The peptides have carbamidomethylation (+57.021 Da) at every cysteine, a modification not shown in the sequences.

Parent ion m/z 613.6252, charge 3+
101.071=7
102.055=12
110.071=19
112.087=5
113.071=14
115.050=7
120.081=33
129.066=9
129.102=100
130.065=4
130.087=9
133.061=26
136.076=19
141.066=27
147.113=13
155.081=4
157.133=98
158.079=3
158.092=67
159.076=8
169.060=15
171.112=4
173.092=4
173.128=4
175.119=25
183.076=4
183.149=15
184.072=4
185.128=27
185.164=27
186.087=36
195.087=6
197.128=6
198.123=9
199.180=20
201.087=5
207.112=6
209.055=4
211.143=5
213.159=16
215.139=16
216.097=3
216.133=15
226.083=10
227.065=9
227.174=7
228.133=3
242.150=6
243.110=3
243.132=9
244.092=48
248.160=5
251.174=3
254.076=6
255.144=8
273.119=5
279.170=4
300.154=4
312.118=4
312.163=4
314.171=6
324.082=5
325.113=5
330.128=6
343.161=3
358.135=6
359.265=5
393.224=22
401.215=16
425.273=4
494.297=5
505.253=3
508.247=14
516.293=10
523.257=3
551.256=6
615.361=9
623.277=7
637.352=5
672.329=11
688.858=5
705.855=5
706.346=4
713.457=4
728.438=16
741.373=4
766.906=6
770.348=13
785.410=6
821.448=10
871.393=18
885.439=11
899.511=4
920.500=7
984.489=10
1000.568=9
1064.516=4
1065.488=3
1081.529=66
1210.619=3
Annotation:
* 175.119 = y1+
* 393.224 = y3+
* 508.247 = y4+
* 623.277 = y5+
* 770.348 = y6+
* 871.393 = y7+
* 1081.529 = y9+
* 705.855 = y13++
* 741.373 = y14++
* 186.087 = b2+
* 243.110 = b3+
* 358.135 = b4+
* 169.060 = b2-NH3+
* 226.083 = b3-NH3+
* 158.092 = a2+
* 244.092 = internal-AGD
* 273.119 = internal-AGGS
* 112.087 = R-NH3 immonium
* 120.081 = F immonium
Likeliest peptide: NAGDAGGSKPITFDDFAR (0.99)
Formula: C79H119N23O28
Monoisotopic mass: 1837.8595 Da
Matched intensity: 32%
Source protein: Periplasmic nitrate reductase (napA, Q7WIQ1)
Observed mass: 1837.854 Da
Stretches of unproven order: N1-A2, G6-K9, P10-I11, F16-A17

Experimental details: Species sampled: Bordetella bronchiseptica. Sample details: material: cells; medium: Stainer-Scholte medium. The peptides result from digestion with trypsin. Data acquired on Q Exactive.